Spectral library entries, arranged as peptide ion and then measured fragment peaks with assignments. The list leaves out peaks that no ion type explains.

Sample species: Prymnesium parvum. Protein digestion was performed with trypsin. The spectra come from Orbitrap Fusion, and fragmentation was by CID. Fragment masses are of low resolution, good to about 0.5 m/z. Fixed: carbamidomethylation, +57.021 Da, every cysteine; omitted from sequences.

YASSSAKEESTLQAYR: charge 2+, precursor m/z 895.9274
409.1 : 106 b(4) or y(3)
537.3 : 121 y(4)
549.3 : 144 b(6)-H2O
650.4 : 143 y(5)
695.3 : 218 b(7)
735.4 : 179 y(13)^2
778.9 : 253 y(14)^2
824.4 : 315 b(8)
838.4 : 485 y(7)
887.0 : 178 precursor-H2O^2
953.4 : 331 b(9)
967.6 : 919 y(8)
1096.5 : 999 y(9)
1224.7 : 472 y(10)
1295.6 : 348 y(11)
1382.8 : 119 y(12) or b(13)
1616.7 : 180 b(15)
How sure: 99%

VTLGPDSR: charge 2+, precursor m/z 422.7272
158.1 : 135 y(1)-NH3
173.2 : 219 a(2)
175.2 : 263 y(1)
201.2 : 614 b(2)
262.1 : 232 y(2)
296.2 : 382 b(3)-H2O
322.7 : 243 y(6)^2
371.3 : 248 b(4)
373.2 : 97 y(7)^2
413.7 : 488 precursor-H2O^2
474.2 : 355 y(4)
475.2 : 155 y(4) 13C
531.3 : 729 y(5)
532.3 : 225 y(5) 13C
583.3 : 91 b(6)
644.4 : 999 y(6)
645.3 : 464 y(6) 13C
How sure: 99%